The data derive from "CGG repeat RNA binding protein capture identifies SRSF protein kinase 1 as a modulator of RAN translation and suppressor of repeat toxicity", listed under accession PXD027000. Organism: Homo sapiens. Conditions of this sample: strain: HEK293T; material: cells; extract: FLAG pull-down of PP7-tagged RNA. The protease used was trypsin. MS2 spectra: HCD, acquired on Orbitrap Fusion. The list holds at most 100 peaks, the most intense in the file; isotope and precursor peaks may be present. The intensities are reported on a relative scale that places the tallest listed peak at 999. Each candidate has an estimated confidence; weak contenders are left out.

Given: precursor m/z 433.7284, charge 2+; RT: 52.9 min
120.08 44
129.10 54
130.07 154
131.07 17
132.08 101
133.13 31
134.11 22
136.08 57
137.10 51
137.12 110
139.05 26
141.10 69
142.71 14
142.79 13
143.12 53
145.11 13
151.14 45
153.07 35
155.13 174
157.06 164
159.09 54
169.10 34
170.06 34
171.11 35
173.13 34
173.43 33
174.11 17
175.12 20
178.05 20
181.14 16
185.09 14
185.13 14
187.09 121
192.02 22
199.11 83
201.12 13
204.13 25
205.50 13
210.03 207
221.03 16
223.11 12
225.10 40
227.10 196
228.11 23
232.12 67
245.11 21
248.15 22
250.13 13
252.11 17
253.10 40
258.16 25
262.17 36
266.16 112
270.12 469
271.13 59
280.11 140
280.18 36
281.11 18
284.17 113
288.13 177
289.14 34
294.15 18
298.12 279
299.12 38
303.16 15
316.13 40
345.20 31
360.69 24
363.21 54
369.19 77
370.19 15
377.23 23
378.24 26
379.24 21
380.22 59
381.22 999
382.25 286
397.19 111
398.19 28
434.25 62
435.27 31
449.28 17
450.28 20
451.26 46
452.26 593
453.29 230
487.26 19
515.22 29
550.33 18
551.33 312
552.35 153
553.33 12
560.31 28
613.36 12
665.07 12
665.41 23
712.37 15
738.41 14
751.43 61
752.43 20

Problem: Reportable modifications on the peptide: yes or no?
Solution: Yes. Reportable: a heavy SILAC label on K7.

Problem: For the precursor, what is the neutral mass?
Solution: Evaluating 2 × (m/z − 1.00728) gives 865.442 Da.

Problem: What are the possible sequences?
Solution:
1) EWVAPEK(+8.01), probability 0.99

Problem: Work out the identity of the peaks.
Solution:
381.22: y3
452.26: y4
551.33: y5
298.12: b2-H2O
227.10: PE internal
288.13: a2
155.13: y1
284.17: y2
266.16: y2-H2O
397.19: b3-H2O
137.12: y1-H2O
199.11: PE-CO internal
141.10: AP-CO internal
434.25: y4-H2O
363.21: y3-H2O
159.09: imm(W)
143.12: VA-CO internal
316.13: b2
299.12: b2-H2O isotope
171.11: VA internal
289.14: a2 isotope
169.10: AP internal
398.19: b3-H2O isotope
360.69: y6-NH3²⁺
228.11: PE internal isotope